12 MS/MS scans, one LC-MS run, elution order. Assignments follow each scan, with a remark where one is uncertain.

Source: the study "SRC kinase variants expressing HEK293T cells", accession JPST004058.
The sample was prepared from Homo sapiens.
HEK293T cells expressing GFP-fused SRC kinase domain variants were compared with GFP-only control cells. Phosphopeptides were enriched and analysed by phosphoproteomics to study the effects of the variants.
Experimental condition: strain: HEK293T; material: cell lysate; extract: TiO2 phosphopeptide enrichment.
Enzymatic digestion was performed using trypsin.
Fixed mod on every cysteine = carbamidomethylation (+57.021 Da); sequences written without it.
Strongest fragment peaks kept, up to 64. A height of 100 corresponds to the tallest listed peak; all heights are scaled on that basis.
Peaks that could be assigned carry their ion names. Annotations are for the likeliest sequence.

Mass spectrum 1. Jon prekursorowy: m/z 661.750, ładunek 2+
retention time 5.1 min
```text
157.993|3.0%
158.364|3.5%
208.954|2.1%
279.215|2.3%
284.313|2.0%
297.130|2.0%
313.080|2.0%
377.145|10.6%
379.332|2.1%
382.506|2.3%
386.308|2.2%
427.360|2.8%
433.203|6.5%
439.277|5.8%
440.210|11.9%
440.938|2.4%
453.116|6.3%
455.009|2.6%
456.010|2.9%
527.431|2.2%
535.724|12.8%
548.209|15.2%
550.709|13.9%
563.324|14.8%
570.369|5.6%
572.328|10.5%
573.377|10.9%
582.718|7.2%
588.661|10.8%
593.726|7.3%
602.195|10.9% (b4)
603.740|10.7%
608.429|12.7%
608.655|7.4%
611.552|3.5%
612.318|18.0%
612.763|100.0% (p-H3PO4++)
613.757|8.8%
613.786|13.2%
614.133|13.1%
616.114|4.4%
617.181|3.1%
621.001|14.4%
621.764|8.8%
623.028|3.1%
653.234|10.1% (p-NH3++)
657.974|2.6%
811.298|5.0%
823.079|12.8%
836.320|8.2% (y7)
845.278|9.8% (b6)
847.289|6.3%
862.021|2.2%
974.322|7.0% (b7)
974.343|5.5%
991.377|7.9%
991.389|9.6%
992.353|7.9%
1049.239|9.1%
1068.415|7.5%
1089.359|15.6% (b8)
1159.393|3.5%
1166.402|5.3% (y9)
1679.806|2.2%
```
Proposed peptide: RY(ph)SDNEEDSK, uncertain, 45%; alternatively RYS(ph)DNEEDSK, outside chance, 20%
Observed mass: 1321.485 Da

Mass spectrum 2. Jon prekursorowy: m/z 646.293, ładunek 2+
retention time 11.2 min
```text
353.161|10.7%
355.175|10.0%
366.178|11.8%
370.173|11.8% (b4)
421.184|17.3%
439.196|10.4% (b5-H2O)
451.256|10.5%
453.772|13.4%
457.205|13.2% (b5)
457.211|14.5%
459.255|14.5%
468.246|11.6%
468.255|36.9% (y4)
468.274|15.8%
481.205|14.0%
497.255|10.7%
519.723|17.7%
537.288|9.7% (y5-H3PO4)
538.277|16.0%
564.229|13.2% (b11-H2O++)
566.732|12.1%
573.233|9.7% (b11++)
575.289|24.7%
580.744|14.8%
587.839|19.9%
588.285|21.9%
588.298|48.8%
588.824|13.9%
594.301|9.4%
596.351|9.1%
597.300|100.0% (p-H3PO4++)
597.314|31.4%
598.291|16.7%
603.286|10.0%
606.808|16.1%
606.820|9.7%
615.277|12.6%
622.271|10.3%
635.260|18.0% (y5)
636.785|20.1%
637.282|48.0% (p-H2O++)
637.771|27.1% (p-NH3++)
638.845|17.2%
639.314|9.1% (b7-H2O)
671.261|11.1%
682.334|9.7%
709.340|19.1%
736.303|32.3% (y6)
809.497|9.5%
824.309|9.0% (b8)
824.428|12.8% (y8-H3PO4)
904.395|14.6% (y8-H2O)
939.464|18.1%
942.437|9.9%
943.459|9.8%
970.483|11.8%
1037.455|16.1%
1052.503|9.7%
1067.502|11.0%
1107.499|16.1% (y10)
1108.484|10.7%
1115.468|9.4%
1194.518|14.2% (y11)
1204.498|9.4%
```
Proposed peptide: PSANSVTS(ph)PHSK, probable, 95%
Calculated mass: 1290.5605 Da; Matched intensity: 38%; From protein: Voltage-dependent L-type calcium channel subunit beta-2 (CACNB2, Q08289); Observed mass: 1290.571 Da

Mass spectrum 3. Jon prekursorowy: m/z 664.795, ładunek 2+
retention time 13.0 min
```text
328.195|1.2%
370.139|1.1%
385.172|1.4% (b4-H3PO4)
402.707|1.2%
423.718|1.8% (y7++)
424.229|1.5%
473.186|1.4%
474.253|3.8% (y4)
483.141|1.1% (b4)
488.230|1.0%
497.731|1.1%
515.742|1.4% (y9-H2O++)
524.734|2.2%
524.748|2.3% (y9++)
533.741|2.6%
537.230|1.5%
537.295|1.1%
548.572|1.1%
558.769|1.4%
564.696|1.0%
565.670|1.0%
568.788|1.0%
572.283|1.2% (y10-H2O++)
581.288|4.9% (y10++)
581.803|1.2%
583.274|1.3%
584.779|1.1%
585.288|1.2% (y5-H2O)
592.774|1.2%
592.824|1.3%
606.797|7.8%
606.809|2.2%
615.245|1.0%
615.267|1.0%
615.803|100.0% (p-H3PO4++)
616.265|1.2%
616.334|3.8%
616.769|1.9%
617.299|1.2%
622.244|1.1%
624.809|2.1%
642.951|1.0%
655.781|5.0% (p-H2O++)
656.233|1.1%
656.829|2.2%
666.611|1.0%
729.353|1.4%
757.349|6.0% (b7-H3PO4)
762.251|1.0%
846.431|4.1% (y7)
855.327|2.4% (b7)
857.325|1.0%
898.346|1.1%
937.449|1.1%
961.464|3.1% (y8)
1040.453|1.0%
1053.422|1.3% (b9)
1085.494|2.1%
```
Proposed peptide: S(ph)LSDSREPTEK, favoured, 80%; alternatively SLS(ph)DSREPTEK, outside chance, 20%
From protein: Zinc finger protein 318 (ZNF318, Q5VUA4); Observed mass: 1327.575 Da

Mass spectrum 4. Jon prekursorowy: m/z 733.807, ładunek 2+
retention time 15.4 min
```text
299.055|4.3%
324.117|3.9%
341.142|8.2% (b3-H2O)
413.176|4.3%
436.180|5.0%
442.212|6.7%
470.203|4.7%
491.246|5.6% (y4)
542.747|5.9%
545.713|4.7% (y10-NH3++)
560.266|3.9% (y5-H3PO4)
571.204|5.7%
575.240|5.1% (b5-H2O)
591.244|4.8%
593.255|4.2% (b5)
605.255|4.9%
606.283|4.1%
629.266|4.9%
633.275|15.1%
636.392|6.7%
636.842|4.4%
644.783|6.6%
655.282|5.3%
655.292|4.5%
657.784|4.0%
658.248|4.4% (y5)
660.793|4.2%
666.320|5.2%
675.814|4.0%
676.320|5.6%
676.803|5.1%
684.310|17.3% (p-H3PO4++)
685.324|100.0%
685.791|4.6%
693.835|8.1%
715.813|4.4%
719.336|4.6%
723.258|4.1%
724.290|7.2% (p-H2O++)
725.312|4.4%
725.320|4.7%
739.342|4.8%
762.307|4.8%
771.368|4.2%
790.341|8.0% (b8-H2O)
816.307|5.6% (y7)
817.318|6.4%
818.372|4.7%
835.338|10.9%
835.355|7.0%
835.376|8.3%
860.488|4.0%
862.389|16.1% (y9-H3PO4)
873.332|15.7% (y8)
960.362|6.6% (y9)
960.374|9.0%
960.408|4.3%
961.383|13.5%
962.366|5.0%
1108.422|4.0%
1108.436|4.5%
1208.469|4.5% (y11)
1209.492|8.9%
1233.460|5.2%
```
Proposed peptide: EQTFSGGTS(ph)QDTK selected as M+1, uncertain, 60%; alternatively EQTFSGGTSQDT(ph)K selected as M+1, outside chance, 15%
Observed mass: 1465.599 Da (M+1 peak)

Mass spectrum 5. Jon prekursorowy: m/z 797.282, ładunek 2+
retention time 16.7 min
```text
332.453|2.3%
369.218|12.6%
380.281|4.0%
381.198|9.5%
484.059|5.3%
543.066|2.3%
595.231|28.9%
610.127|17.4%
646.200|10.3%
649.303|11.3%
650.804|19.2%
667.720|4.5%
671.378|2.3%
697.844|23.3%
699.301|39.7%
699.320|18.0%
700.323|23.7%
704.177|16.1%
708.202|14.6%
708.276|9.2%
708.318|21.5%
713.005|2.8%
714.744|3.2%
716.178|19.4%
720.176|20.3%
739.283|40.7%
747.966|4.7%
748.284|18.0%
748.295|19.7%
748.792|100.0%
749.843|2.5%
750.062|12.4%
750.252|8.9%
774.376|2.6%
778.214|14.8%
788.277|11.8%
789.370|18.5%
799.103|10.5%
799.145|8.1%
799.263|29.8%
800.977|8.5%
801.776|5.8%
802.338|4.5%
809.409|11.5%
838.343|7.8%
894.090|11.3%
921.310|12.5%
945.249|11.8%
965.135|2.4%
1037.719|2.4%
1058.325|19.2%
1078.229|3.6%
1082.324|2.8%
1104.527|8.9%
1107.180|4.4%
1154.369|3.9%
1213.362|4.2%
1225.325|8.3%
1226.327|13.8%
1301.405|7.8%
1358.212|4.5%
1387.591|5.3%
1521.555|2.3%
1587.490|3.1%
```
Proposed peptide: not identified
Observed mass: 1592.549 Da

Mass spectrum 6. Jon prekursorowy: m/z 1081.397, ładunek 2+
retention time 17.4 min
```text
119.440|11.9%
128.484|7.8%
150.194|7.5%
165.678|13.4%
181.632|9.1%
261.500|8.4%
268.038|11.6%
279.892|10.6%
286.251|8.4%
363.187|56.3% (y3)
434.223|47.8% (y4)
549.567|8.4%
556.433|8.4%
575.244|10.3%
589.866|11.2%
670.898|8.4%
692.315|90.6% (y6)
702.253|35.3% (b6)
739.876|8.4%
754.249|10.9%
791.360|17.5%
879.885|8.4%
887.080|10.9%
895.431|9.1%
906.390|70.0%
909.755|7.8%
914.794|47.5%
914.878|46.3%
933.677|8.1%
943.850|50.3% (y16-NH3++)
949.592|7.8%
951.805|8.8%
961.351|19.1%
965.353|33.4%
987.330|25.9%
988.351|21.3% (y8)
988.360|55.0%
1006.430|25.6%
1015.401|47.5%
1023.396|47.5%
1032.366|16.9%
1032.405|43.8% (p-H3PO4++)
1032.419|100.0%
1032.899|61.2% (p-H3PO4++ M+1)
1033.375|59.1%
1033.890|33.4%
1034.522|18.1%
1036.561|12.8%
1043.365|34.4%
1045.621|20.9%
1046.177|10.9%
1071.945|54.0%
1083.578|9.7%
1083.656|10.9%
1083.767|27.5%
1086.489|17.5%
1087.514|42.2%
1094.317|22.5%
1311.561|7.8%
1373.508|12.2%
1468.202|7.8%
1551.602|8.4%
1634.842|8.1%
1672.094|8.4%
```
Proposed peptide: EEQEADEEDVS(ph)EEEAESK, uncertain, 45%
Observed mass: 2160.779 Da

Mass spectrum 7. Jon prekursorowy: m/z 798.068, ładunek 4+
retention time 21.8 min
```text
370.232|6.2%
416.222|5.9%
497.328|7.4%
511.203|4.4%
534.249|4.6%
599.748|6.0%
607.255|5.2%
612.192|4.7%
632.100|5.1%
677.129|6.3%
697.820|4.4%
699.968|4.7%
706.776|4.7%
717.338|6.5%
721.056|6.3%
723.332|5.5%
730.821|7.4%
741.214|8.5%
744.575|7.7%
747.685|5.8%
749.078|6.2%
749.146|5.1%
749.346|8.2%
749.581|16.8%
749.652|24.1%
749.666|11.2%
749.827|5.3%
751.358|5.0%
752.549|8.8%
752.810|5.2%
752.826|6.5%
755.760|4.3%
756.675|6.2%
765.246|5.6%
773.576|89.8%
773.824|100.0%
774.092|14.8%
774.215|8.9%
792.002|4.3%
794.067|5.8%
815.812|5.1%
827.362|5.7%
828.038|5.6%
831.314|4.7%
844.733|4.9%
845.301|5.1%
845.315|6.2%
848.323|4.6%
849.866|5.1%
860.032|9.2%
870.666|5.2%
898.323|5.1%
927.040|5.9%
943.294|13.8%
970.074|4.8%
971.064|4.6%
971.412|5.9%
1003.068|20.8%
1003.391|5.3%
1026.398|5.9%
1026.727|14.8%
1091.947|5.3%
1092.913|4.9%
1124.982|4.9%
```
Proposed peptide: not identified
Observed mass: 3188.243 Da

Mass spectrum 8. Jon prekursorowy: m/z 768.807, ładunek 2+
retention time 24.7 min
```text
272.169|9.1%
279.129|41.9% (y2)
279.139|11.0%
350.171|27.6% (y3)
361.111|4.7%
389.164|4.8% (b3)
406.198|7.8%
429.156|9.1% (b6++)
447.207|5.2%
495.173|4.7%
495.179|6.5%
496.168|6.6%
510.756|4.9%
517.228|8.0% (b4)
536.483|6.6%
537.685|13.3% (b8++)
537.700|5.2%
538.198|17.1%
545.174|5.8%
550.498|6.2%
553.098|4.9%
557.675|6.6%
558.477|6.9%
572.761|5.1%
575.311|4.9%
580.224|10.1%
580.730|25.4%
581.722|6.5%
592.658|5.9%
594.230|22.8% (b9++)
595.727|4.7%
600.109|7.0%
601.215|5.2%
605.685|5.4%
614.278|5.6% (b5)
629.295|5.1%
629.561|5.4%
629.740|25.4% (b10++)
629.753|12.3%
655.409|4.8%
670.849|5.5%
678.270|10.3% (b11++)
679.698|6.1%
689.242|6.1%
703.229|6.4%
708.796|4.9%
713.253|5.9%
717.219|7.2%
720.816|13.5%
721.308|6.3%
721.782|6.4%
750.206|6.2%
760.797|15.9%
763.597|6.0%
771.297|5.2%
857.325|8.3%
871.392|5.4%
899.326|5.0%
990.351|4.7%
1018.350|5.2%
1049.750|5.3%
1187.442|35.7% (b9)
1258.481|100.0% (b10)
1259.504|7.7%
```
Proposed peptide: HHNQPY(ph)CGIAPY, secure, 99%
Calculated mass: 1535.6017 Da; Matched intensity: 45%; From protein: U1 small nuclear ribonucleoprotein 70 kDa (SNRNP70, P08621); Observed mass: 1535.599 Da

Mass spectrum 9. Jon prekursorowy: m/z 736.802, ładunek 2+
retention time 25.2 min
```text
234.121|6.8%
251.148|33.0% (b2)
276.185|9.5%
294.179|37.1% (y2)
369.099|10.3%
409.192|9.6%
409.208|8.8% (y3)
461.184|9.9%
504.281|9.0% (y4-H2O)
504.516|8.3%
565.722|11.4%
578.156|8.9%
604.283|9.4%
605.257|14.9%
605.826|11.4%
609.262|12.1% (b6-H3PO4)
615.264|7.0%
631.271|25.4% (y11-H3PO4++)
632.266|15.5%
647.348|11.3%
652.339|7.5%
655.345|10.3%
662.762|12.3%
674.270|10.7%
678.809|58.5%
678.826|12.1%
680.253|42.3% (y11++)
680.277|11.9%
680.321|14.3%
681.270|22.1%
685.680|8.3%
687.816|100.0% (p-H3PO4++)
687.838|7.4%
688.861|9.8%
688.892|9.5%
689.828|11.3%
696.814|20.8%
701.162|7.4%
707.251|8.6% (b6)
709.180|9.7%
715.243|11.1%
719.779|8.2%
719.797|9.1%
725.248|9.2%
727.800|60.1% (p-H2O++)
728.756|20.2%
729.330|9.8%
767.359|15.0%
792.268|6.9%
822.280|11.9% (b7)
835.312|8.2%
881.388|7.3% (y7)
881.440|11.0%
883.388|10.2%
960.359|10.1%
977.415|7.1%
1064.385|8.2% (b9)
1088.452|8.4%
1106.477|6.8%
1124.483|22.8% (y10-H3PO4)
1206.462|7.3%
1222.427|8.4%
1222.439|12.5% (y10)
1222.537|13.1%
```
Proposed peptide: IHS(ph)SSDDEIDFK, uncertain, 40%; alternatively IHSSS(ph)DDEIDFK, outside chance, 30%; alternatively IHSS(ph)SDDEIDFK, outside chance, 25%
From protein: Serine/threonine-protein phosphatase 6 regulatory subunit 3 (PPP6R3, Q5H9R7); Observed mass: 1471.589 Da

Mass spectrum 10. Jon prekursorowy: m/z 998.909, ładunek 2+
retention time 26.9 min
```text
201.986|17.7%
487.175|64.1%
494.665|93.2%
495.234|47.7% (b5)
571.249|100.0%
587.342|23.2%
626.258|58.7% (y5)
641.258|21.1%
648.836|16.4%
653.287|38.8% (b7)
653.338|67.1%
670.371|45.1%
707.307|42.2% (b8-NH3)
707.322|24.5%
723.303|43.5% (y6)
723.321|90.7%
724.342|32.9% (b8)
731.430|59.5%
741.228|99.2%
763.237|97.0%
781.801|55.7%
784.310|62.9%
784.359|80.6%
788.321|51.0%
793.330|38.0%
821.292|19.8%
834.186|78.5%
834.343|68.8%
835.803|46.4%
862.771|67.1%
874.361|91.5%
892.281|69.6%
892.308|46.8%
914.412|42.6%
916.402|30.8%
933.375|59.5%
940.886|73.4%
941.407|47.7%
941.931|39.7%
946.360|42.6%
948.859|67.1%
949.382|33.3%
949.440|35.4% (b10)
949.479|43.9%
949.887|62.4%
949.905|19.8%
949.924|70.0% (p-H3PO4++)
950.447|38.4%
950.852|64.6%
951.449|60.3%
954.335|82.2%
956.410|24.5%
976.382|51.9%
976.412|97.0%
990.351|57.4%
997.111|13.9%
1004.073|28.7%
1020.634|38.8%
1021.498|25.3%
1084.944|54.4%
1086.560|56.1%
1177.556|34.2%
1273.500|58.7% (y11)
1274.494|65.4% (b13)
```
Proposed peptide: QSHAASAAPQAS(ph)SPPDYTM, outside chance, 25%; alternatively QSHAASAAPQASS(ph)PPDYTM, outside chance, 20%
Observed mass: 1995.803 Da

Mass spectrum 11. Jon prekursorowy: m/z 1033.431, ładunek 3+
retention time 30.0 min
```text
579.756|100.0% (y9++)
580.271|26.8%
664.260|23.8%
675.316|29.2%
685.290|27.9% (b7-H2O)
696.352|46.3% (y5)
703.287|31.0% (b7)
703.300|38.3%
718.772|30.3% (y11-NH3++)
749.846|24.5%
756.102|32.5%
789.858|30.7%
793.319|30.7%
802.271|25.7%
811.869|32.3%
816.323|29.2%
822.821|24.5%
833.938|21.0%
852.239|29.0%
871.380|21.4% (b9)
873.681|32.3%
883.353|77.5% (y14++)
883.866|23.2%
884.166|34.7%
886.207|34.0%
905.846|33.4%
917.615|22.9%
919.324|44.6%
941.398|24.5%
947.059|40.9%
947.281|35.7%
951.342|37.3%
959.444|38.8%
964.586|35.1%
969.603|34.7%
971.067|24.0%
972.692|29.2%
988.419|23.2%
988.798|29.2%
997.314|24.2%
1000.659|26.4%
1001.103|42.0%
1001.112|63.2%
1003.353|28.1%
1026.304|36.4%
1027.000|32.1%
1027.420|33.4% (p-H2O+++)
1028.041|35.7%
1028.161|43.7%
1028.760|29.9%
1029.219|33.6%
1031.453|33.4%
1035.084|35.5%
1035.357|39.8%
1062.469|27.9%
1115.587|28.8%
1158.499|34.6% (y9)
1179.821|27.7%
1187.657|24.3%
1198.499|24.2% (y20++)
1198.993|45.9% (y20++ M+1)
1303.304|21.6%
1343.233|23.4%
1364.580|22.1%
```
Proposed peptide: TSADAQEPAS(ph)PVVSPQQS(ph)PPTS(ph)PHTWR, outside chance, 20%; alternatively TSADAQEPAS(ph)PVVS(ph)PQQSPPTS(ph)PHTWR, outside chance, 20%
Observed mass: 3097.271 Da

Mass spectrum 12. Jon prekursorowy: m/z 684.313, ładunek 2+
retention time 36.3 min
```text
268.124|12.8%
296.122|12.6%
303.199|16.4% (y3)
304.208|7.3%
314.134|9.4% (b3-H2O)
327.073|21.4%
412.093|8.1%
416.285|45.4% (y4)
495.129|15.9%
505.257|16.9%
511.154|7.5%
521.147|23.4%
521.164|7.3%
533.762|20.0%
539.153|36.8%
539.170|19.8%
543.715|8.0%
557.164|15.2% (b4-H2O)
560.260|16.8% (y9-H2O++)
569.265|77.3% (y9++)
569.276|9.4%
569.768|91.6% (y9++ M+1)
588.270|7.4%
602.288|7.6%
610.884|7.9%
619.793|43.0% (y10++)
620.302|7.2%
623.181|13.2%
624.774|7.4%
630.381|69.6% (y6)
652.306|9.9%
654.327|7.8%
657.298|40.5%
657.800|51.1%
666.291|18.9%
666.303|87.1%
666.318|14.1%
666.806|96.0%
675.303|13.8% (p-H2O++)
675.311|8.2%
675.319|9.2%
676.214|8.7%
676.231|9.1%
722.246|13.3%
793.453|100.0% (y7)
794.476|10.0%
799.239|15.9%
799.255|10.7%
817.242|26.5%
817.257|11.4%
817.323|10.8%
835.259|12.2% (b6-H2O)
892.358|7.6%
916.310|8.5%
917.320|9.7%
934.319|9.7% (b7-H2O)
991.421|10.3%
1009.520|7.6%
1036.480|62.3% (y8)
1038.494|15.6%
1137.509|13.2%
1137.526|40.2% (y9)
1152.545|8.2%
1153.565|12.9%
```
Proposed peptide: ETTY(ph)YDVLGVK, secure, 99%
Calculated mass: 1366.6058 Da; Matched intensity: 43%; From protein: DnaJ homolog subfamily A member 1 (DNAJA1, P31689); Observed mass: 1366.611 Da